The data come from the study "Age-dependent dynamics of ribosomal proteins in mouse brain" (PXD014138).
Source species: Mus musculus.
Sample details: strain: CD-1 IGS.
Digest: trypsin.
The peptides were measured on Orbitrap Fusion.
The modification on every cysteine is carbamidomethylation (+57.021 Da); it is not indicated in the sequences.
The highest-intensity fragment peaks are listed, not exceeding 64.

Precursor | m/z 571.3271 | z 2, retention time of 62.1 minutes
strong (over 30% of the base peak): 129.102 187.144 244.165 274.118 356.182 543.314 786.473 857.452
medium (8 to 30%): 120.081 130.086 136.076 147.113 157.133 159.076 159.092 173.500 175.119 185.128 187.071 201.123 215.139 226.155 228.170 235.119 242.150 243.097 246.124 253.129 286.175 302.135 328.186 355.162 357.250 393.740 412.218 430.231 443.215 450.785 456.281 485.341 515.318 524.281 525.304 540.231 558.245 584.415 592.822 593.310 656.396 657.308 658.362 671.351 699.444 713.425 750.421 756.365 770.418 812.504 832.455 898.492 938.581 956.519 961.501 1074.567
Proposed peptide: (fo)-VDISDVKIPK (very likely)
Modifications: formylation on the N-terminus; Elemental formula: C51H88N12O17; Theoretical neutral mass: 1140.6390 Da; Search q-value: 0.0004; Source protein: Large ribosomal subunit protein eL6 (Rpl6, P47911); Protein positions: 209-218; Neutral mass: 1140.640 Da; Stretches of unproven order: V1-D2
Assignments: y1-18 at 129.102, y1-17 at 130.086, y1 at 147.113, y2-18 at 226.155, b2 at 243.097, y2 at 244.165, internal SDV at 302.135, a3 at 328.186, b3 at 356.182, y3 at 357.250, y7^2 at 393.740, internal SDVK at 430.231, b4 at 443.215, internal DVKI at 456.281, y4 at 485.341, b5-18 at 540.231, b5 at 558.245, y5 at 584.415, b6 at 657.308, y6 at 699.444, y7 at 786.473, b8 at 898.492